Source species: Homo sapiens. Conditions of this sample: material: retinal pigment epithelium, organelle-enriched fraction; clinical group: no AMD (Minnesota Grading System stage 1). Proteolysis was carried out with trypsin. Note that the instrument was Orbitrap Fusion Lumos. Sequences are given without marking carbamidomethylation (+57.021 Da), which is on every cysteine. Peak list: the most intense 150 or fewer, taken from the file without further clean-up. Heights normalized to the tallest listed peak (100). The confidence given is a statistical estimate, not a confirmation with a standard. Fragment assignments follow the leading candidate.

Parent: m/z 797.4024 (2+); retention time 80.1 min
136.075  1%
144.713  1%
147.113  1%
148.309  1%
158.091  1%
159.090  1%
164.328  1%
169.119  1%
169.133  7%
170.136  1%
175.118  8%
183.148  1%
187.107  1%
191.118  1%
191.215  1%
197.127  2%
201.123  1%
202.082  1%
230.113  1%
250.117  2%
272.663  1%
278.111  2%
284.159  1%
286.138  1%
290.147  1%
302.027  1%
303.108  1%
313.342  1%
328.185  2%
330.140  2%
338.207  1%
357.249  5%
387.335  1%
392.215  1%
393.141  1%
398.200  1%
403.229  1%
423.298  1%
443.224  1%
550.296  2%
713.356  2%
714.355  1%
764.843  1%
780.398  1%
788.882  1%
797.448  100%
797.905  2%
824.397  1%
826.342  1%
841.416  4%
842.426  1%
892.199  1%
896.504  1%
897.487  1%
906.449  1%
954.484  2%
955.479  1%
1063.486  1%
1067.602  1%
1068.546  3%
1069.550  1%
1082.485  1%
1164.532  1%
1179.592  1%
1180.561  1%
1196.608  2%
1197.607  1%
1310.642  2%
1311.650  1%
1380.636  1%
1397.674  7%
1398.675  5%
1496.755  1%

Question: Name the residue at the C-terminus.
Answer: Arginine, i.e. R.

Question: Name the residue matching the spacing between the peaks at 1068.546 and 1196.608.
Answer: Peak-to-peak difference 128.062; matches glutamine (Q), residue mass 128.059.

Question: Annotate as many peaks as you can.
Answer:
| m/z | ion |
|---|---|
| 136.08 | Imm-Y |
| 158.09 | y1-NH3 |
| 169.13 | a2 |
| 170.14 | a2 13C |
| 175.12 | y1 |
| 187.11 | VS internal |
| 197.13 | b2 |
| 202.08 | SN internal |
| 284.16 | b3 |
| 290.15 | y2 |
| 330.14 | SNQ internal |
| 398.20 | b4 |
| 403.23 | y3 |
| 550.30 | y4 |
| 713.36 | y5 |
| 714.36 | y5 13C |
| 788.88 | p-NH3++ |
| 824.40 | y6-NH3 |
| 841.42 | y6 |
| 842.43 | y6 13C |
| 1068.55 | y8 |
| 1069.55 | y8 13C |
| 1196.61 | y9 |
| 1197.61 | y9 13C |
| 1310.64 | y10 |
| 1311.65 | y10 13C |
| 1380.64 | y11-NH3 |
| 1397.67 | y11 |
| 1398.68 | y11 13C |
| 1496.76 | y12 |

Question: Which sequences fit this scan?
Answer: PVSNQNIQYFLDR
Estimated confidence: 0.99
Not ruled out: n/a

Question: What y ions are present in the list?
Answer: y1, y2, y3, y4, y5, y6, y8, y9, y10, y11 and y12.